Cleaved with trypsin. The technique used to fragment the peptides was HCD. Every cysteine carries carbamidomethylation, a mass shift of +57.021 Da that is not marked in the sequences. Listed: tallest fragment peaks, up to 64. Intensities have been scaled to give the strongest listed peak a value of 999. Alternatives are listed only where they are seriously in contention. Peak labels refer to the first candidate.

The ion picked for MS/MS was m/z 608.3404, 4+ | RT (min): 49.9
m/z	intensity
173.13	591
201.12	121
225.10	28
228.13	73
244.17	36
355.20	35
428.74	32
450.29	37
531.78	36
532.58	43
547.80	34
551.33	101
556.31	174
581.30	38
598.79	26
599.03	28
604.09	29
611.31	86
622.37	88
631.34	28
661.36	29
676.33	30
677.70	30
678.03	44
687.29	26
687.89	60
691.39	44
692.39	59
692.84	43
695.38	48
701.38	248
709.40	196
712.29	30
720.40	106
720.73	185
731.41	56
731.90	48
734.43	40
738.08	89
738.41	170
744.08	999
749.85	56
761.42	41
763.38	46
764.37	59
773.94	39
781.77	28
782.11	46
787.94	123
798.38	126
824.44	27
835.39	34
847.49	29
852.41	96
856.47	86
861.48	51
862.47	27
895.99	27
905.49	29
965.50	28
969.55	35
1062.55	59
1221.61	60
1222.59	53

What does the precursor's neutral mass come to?
2429.332 Da, calculated as (m/z − 1.00728) × 4.

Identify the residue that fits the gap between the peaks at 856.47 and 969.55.
Difference 113.08, in line with leucine or isoleucine (L/I) (residue mass 113.08).

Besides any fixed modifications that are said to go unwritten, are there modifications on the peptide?
No, there is none to report.

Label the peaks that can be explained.
450.29: y3, 551.33: y4, 622.37: y5, 709.40: y6, 355.20: y6++, 856.47: y7, 428.74: y7++, 969.55: y8, 734.43: y12++, 691.39: y17+++, 720.40: y18+++, 744.08: y19+++, 781.77: y20+++, 201.12: b2, 787.94: b14++, 861.48: b15++, 895.99: b16-H2O++, 173.13: a2, 244.17: a3, 604.09: parent-NH3++++, 225.10: internal SH, 720.73: y18+++ isotope, 782.11: y20+++ isotope

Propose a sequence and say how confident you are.
  SIASHVRPDRQTLLFSATFRK (99%)

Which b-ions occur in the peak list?
b2, b14 and b15.

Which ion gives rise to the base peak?
The annotation at m/z 744.08 is y19+++, which stands for the last 19 residues (ASHVRPDRQTLLFSATFRK), charge 3+.